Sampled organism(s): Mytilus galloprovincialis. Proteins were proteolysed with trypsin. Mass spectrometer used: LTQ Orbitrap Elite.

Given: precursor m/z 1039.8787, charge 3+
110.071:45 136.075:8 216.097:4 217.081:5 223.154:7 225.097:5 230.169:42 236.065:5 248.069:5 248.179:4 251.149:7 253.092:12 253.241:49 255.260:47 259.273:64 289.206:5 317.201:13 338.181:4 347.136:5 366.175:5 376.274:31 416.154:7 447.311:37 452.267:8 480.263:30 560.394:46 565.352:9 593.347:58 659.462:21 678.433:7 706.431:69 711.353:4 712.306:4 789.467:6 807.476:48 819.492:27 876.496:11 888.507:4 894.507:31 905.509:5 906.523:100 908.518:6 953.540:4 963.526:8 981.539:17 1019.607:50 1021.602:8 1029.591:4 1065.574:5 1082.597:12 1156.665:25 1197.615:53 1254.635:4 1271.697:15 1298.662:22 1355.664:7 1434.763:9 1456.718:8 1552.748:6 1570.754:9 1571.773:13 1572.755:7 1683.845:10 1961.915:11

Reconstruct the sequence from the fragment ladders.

From precursor m/z 1039.8787 and charge 3+, the neutral mass comes to 3116.614 Da.

Reading the y ions from the C-terminus, with water plus a proton (19.018) as the start:
y1 376.274: +357.256 = K(+229.16)
y2 447.311: +71.037 = A
y3 560.394: +113.083 = L/I
y4 659.462: +99.068 = V
y5 819.492: +160.030 = C(+57.02)
y6 906.523: +87.031 = S
y7 1019.607: +113.084 = L/I
y8 1156.665: +137.058 = H
y9 1271.697: +115.032 = D
y10 1434.763: +163.066 = Y
End of the y ladder to MH+: 1682.86 = an unassigned stretch

b ladder, starting at 1.007 for a proton, read from the N-terminus:
b1 317.201: +316.194 = S with the terminal +229.16
b2 480.263: +163.062 = Y
b3 593.347: +113.084 = L/I
b4 706.431: +113.084 = L/I
b5 807.476: +101.045 = T
b6 894.507: +87.031 = S
b7 981.539: +87.032 = S
b8 1082.597: +101.058 = T
b9 1197.615: +115.018 = D
b10 1298.662: +101.047 = T
b12 1456.718: +158.056 = a gap (could be A + S, or G + T, in either order)
b14 1683.845: +227.127 = a gap (could be A + R, or L/I + N, or Q + V, in either order)

Putting the steps together: [+229.1629]-SYLLTSSTDT{158.056}{227.127}YDHLSC[+57.0215]VLAK[+229.1629]. This is not a full sequence. Leu and Ile weigh the same, so both are written L.

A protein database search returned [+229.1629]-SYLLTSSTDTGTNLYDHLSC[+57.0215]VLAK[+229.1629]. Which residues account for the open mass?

158.056 Da is GT, whose residues add up to 158.069.
227.127 Da is NL, whose residues add up to 227.127.
The whole peptide comes to 3116.611 Da, against 3116.614 measured.

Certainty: firm
Assigned peaks: [(906.52, "y6"), (706.43, "b4"), (593.35, "b3"), (1197.62, "b9"), (1019.61, "y7"), (807.48, "b5"), (560.39, "y3"), (110.07, "imm H"), (230.17, "intact tag"), (447.31, "y2"), (376.27, "y1"), (894.51, "b6"), (480.26, "b2"), (819.49, "y5"), (1156.67, "y8"), (1298.66, "b10"), (659.46, "y4"), (981.54, "b7"), (1271.70, "y9"), (317.20, "b1"), (253.09, "int(DH)"), (1082.60, "b8"), (876.50, "b6-H2O"), (1683.85, "b14"), (565.35, "a3"), (1434.76, "y10"), (452.27, "a2"), (1456.72, "b12"), (136.08, "imm Y"), (963.53, "b7-H2O"), (416.15, "int(YDH)"), (223.15, "int(HL-CO)"), (251.15, "int(HL)"), (678.43, "a4"), (789.47, "b5-H2O"), (1552.75, "b13-H2O"), (225.10, "int(DH-CO)"), (366.18, "int(DHL)"), (248.07, "int(SC[+57.0215])"), (289.21, "a1"), (217.08, "int(TD)"), (347.14, "int(SC[+57.0215]V)"), (216.10, "int(TN)"), (953.54, "a7"), (888.51, "y6-H2O"), (338.18, "int(HLS)")]